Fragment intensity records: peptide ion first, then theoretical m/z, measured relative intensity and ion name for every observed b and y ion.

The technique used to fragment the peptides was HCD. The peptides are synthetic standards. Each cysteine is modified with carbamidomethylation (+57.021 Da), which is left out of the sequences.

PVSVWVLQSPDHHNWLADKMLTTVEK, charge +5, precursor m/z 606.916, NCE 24
> 147.11 8 y1
> 197.13 31 b2
> 276.16 5 y2
> 284.16 7 b3
> 383.23 14 b4
> 411.23 5 y7^2
> 475.27 4 y8^2
> 476.27 5 y4
> 532.79 2 y9^2
> 568.30 6 y10^2
> 569.31 65 b5
> 577.32 9 y5
> 594.96 6 b15^3
> 608.31 12 y15^3
> 624.85 10 y11^2
> 668.38 95 b6
> 673.35 10 b12^2
> 679.01 45 y17^3
> 708.02 100 y18^3
> 750.70 79 y19^3
> 781.46 9 b7
> 788.40 76 y20^3
> 821.42 14 y21^3
> 821.44 14 y7
> 852.43 4 b22^3
> 883.45 9 y22^3

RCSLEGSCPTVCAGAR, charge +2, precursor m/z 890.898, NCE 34
> 175.12 100 y1
> 303.18 18 y3
> 374.21 27 y4
> 534.25 14 y5
> 574.74 15 b10^2
> 633.31 16 y6
> 646.30 60 b5
> 831.41 48 y8
> 950.38 48 b8
> 991.44 13 y9
> 1135.50 84 y11
> 1148.48 17 b10
> 1247.55 16 b11
> 1264.54 26 y12
> 1464.66 24 y14
> 1624.69 28 y15

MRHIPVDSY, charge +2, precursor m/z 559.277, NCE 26
> 182.08 15 y1
> 269.11 19 y2
> 269.65 2 b4^2
> 288.15 4 b2
> 318.18 9 b5^2
> 367.71 9 b6^2
> 384.14 6 y3
> 425.22 39 b7^2
> 468.74 26 b8^2
> 483.21 1 y4
> 538.29 100 b4
> 580.26 64 y5
> 635.34 2 b5
> 693.35 2 y6
> 734.41 19 b6
> 830.40 2 y7
> 849.44 24 b7
> 936.47 7 b8
> 986.51 1 y8

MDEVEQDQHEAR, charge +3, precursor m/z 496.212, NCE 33
> 175.12 32 y1
> 246.16 78 y2
> 247.07 100 b2
> 256.63 12 y4^2
> 320.66 7 y5^2
> 375.20 58 y3
> 376.12 41 b3
> 378.18 13 y6^2
> 442.20 32 y7^2
> 475.19 4 b4
> 506.73 68 y8^2
> 512.26 70 y4
> 556.26 73 y9^2
> 620.78 33 y10^2
> 640.32 50 y5
> 678.29 67 y11^2
> 755.34 68 y6
> 883.40 54 y7
> 1012.44 60 y8
> 1111.51 10 y9

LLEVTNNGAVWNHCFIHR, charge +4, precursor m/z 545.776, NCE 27
> 175.12 12 y1
> 227.18 51 b2
> 312.18 5 y2
> 356.22 20 b3
> 390.52 4 y8^3
> 423.54 10 y9^3
> 435.21 11 y6^2
> 447.22 2 y10^3
> 455.29 11 b4
> 466.23 2 y11^3
> 492.24 25 y7^2
> 556.33 3 b5
> 572.33 5 y4
> 575.94 5 y14^3
> 585.27 86 y8^2
> 608.96 2 y15^3
> 634.81 100 y9^2
> 670.38 64 b6
> 698.84 62 y11^2
> 732.36 12 y5
> 755.86 25 y12^2
> 784.42 2 b7
> 804.88 18 b14^2
> 812.88 16 y13^2
> 841.44 8 b8
> 863.40 25 y14^2
> 869.42 9 y6
> 878.42 2 b15^2
> 912.48 4 b9
> 912.94 5 y15^2
> 977.46 2 y16^2
> 983.46 8 y7
> 1169.54 3 y8

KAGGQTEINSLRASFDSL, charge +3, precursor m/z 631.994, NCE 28
> 132.10 29 y1
> 200.14 1 b2
> 219.13 32 y2
> 314.18 1 b4
> 334.16 3 y3
> 336.67 3 b7^2
> 442.24 2 b5
> 450.23 1 b9^2
> 481.23 1 y4
> 493.75 3 b10^2
> 543.29 4 b6
> 628.34 9 b12^2
> 663.86 8 b13^2
> 672.33 21 b7
> 676.35 2 y12^2
> 707.38 19 b14^2
> 780.91 21 b15^2
> 785.42 8 b8
> 795.40 3 y7
> 838.42 100 b16^2
> 881.94 67 b17^2
> 899.46 2 b9
> 908.48 3 y8
> 995.52 4 y9
> 1109.56 5 y10

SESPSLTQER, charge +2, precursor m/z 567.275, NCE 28
> 175.12 3 y1
> 217.08 52 b2
> 304.11 22 b3
> 304.16 3 y2
> 323.68 1 y5^2
> 367.20 4 y6^2
> 401.17 1 b4
> 415.72 100 y7^2
> 432.22 9 y3
> 459.24 66 y8^2
> 488.20 1 b5
> 523.76 1 y9^2
> 533.27 22 y4
> 601.28 1 b6
> 646.35 9 y5
> 702.33 1 b7
> 733.38 17 y6
> 830.44 47 y7
> 917.47 29 y8
> 1046.51 1 y9

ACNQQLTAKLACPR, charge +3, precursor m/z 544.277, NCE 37
> 175.12 10 y1
> 232.08 39 b2
> 272.17 26 y2
> 346.12 2 b3
> 372.71 14 y6^2
> 408.23 5 y7^2
> 432.20 29 y3
> 458.76 20 y8^2
> 474.18 5 b4
> 503.24 80 y4
> 515.30 12 y9^2
> 579.33 10 y10^2
> 602.24 2 b5
> 616.32 100 y5
> 643.36 7 y11^2
> 700.38 26 y12^2
> 744.42 54 y6
> 815.46 56 y7
> 916.50 86 y8
> 1029.59 51 y9
> 1157.65 26 y10

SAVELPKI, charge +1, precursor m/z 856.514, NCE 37
> 159.08 40 b2
> 258.14 100 b3
> 260.20 52 y2
> 357.25 93 y3
> 387.19 64 b4
> 470.33 13 y4

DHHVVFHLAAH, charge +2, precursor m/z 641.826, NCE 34
> 156.08 100 y1
> 227.11 8 y2
> 253.09 17 b2
> 298.15 4 y3
> 390.15 12 b3
> 411.24 3 y4
> 436.71 6 b7^2
> 489.22 5 b4
> 493.25 1 b8^2
> 515.78 5 y9^2
> 548.29 3 y5
> 584.31 2 y10^2
> 588.29 6 b5
> 695.36 3 y6
> 735.36 3 b6
> 794.43 6 y7
> 872.42 1 b7
> 893.50 4 y8
> 985.50 2 b8
> 1030.56 3 y9
> 1056.54 1 b9

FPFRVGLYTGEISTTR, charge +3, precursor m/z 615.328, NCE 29
> 175.12 13 y1
> 245.13 8 b2
> 276.17 5 y2
> 289.17 5 y5^2
> 352.70 3 b6^2
> 377.21 17 y3
> 409.24 6 b7^2
> 432.72 5 y8^2
> 464.25 100 y4
> 490.77 8 b8^2
> 541.30 8 b9^2
> 548.30 6 b4
> 569.81 6 b10^2
> 577.33 66 y5
> 634.33 18 b11^2
> 647.37 4 b5
> 690.87 2 b12^2
> 704.39 7 b6
> 706.37 28 y6
> 726.89 8 y13^2
> 734.39 3 b13^2
> 763.39 97 y7
> 800.43 53 y14^2
> 817.47 40 b7
> 848.95 61 y15^2
> 864.44 52 y8
> 980.54 28 b8
> 1027.51 11 y9
> 1081.58 7 b9
> 1138.60 6 b10
> 1197.61 2 y11
> 1267.65 15 b11

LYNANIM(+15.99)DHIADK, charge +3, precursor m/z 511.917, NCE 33
> 147.11 71 y1
> 262.14 71 y2
> 277.15 82 b2
> 292.16 3 y5^2
> 333.18 100 y3
> 349.68 3 y6^2
> 391.20 19 b3
> 423.19 18 y7^2
> 446.26 38 y4
> 462.23 6 b4
> 479.74 39 y8^2
> 536.76 62 y9^2
> 572.28 65 y10^2
> 576.28 8 b5
> 583.32 56 y5
> 629.30 75 y11^2
> 689.36 3 b6
> 694.32 3 b12^2
> 698.35 50 y6
> 710.83 28 y12^2
> 845.38 79 y7
> 958.47 37 y8
> 1072.51 38 y9
> 1088.48 3 b9
> 1143.55 15 y10
> 1257.59 2 y11

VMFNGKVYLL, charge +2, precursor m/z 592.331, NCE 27
> 132.10 100 y1
> 231.12 30 b2
> 245.19 39 y2
> 692.43 17 y6
> 806.48 15 y7
> 939.48 33 b8
> 953.55 66 y8
> 1052.56 19 b9
> 1084.59 14 y9

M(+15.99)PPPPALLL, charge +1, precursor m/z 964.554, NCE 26
> 245.10 2 b2
> 342.15 4 b3
> 439.20 2 b4
> 526.36 2 y5
> 607.29 3 b6
> 623.41 12 y6
> 720.47 100 y7
> 817.52 10 y8
> 833.46 6 b8